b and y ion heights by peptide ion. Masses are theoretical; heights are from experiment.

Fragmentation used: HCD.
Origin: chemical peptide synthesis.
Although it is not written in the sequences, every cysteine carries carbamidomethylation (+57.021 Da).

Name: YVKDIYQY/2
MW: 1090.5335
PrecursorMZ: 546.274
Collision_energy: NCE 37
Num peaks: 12
182.081 999 y1
263.139 200 b2
310.140 95 y2
391.234 63 b3
473.203 51 y3
506.261 737 b4
586.287 28 y4
619.345 586 b5
782.408 130 b6
829.409 131 y6
910.467 35 b7
928.477 38 y7

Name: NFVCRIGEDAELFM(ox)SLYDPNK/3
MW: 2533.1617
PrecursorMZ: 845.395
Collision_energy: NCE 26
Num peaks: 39
147.113 89 y1
261.156 82 y2
262.119 303 b2
358.208 999 y3
361.187 238 b3
473.235 516 y4
492.229 92 y8++
521.218 26 b4
546.251 129 b9++
565.763 290 y9++
581.769 186 b10++
622.305 159 y10++
636.299 571 y5
646.290 722 b11++
677.319 102 b5
702.832 354 b12++
749.383 290 y6
776.367 171 b13++
790.403 196 b6
836.415 949 y7
847.424 83 b7
849.884 159 b14++
893.400 130 b15++
949.942 34 b16++
976.467 99 b8
983.450 646 y8
1031.474 83 b17++
1087.498 208 y18++
1088.988 41 b18++
1091.494 112 b9
1130.519 596 y9
1137.032 399 y19++
1137.514 424 b19++
1162.531 135 b10
1243.603 210 y10
1291.574 369 b11
1372.645 68 y11
1404.658 261 b12
1551.726 38 b13

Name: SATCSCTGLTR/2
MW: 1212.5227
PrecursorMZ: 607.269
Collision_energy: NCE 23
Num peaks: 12
159.076 54 b2
175.119 49 y1
260.124 133 b3
276.167 123 y2
446.272 56 y4
477.710 202 y8++
528.234 999 y9++
547.320 146 y5
707.350 150 y6
794.383 356 y7
954.413 255 y8
1055.461 138 y9

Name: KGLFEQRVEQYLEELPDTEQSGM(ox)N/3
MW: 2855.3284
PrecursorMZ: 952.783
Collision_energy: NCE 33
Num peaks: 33
133.061 148 y1
186.124 28 b2
280.096 563 y2
299.208 79 b3
337.118 273 y3
424.150 294 y4
430.243 30 b7++
446.276 42 b4
544.298 73 b9++
552.208 136 y5
575.319 67 b5
608.328 286 b10++
681.251 16 y6
689.859 413 b11++
703.377 20 b6
746.401 411 b12++
782.299 29 y7
810.923 528 b13++
859.478 41 b7
875.444 999 b14++
931.986 554 b15++
958.547 38 b8
980.512 23 b16++
994.378 255 y9
1038.026 73 b17++
1087.589 70 b9
1088.550 73 b18++
1107.462 31 y10
1153.071 55 b19++
1215.648 55 b10
1217.100 20 b20++
1378.711 29 b11
1491.795 15 b12

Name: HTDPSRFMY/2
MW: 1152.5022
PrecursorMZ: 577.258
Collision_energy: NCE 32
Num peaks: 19
182.081 34 y1
239.114 242 b2
313.122 13 y2
347.667 24 b6++
354.141 113 b3
400.692 16 y6++
421.201 18 b7++
451.194 1 b4
460.190 4 y3
486.721 82 b8++
538.226 4 b5
616.291 9 y4
694.327 4 b6
703.323 20 y5
800.376 999 y6
841.395 4 b7
915.403 174 y7
972.436 14 b8
1016.451 217 y8

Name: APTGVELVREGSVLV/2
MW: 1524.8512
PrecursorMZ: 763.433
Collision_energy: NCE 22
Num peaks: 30
118.086 8 y1
169.097 34 b2
231.170 234 y2
270.145 42 b3
327.166 28 b4
330.239 14 y3
417.271 21 y4
426.235 147 b5
474.292 13 y5
555.277 65 b6
598.817 133 b12++
603.335 36 y6
648.351 610 b13++
668.361 83 b7
679.388 27 y13++
704.893 999 b14++
727.914 101 y14++
759.436 155 y7
767.430 120 b8
858.504 94 y8
923.531 55 b9
971.588 75 y9
1052.573 32 b10
1100.631 134 y10
1109.595 26 b11
1196.627 42 b12
1199.699 17 y11
1256.721 45 y12
1295.695 145 b13
1357.769 32 y13

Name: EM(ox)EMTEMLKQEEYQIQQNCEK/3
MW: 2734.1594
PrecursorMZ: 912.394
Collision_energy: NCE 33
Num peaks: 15
147.113 222 y1
277.085 461 b2
406.128 257 b3
436.186 333 y3
550.229 539 y4
678.288 570 y5
806.346 999 y6
862.899 135 y13++
919.430 859 y7
919.441 859 y14++
1047.489 330 y8
1100.006 124 y17++
1210.552 225 y9
1339.595 206 y10
1468.637 189 y11

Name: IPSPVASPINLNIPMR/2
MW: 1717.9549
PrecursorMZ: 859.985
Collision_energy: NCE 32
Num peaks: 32
175.119 40 y1
211.144 172 b2
298.176 142 b3
306.159 9 y2
395.229 18 b4
403.212 288 y3
494.297 55 b5
516.296 43 y4
534.305 77 y9++
565.334 65 b6
577.821 34 y10++
630.339 76 y5
652.366 34 b7
711.400 337 y13++
743.423 66 y6
749.419 10 b8
754.916 49 y14++
803.443 158 y15++
857.466 116 y7
862.503 10 b9
970.550 48 y8
976.546 11 b10
1067.603 999 y9
1089.630 7 b11
1154.635 599 y10
1203.673 21 b12
1225.672 637 y11
1316.757 11 b13
1324.741 120 y12
1421.793 327 y13
1508.825 348 y14
1605.878 35 y15

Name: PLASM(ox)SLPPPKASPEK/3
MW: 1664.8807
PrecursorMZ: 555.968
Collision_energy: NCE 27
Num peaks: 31
147.113 111 y1
211.144 320 b2
276.155 5 y2
282.181 119 b3
369.213 40 b4
373.208 43 y3
378.716 26 y7++
427.243 144 y8++
460.240 15 y4
475.769 999 y9++
516.249 52 b5
531.277 39 y5
532.311 24 y10++
575.827 46 y11++
603.281 342 b6
603.831 7 b12++
647.347 13 b13++
649.345 51 y12++
659.372 29 y6
692.861 182 y13++
716.365 240 b7
728.379 555 y14++
756.425 242 y7
760.395 38 b15++
784.921 177 y15++
813.417 11 b8
853.478 368 y8
910.470 6 b9
950.531 965 y9
1063.615 14 y10
1150.647 19 y11

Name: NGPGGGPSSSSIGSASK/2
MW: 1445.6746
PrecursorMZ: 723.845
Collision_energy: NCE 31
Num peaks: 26
147.113 48 y1
172.072 32 b2
234.145 85 y2
269.124 124 b3
305.182 63 y3
326.146 51 b4
383.167 19 b5
392.214 44 y4
440.189 26 b6
449.235 188 y5
504.254 94 y11++
532.765 25 y12++
561.275 14 y13++
562.320 77 y6
589.786 17 y14++
638.312 999 y15++
649.352 62 y7
666.823 326 y16++
736.384 100 y8
823.416 99 y9
910.448 59 y10
1007.500 373 y11
1064.522 193 y12
1121.543 149 y13
1178.565 136 y14
1275.618 25 y15

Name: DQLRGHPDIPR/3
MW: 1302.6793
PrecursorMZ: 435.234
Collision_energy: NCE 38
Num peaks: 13
175.119 862 y1
244.093 193 b2
272.172 562 y2
299.171 420 y5++
385.256 999 y3
460.223 62 b8++
474.262 341 y8++
500.283 978 y4
513.278 241 b4
530.804 50 y9++
570.299 194 b5
597.336 602 y5
707.358 290 b6